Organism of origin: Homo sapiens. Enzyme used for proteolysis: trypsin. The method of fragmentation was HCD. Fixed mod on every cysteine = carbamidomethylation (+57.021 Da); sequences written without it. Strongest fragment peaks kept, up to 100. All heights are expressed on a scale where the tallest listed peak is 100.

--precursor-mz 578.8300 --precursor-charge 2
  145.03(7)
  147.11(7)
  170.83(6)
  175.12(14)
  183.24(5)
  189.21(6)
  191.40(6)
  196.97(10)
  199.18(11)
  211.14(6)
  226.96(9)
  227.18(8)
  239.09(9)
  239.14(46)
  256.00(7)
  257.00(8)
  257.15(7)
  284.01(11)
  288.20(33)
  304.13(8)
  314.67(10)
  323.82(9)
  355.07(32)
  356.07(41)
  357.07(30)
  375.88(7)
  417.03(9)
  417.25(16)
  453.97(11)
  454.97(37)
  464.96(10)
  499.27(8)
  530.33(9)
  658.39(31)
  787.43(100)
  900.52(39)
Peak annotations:
175.12,y1 +R
288.20,y2 +L
417.25,y3 +E
530.33,y4 +I
658.39,y5 +Q
787.43,y6 +E
900.52,y7 +I
257.15,b2 +[Acetyl]-TL
239.14,b2-H2O
199.18,int LI-CO
227.18,int LI
Peptide: [Acetyl]-TLIEQIELR
Conf.: confident, 99%
Lower-ranked matches: n/a
Formula: C51H89N13O17
Monoisotopic mass: 1155.6499 Da
Mass error: -3.9 ppm
Share of listed intensity explained: 50%
Bond coverage: 7 of 8
Precursor neutral mass: 1155.645 Da
Stretches of unproven order: T1-L2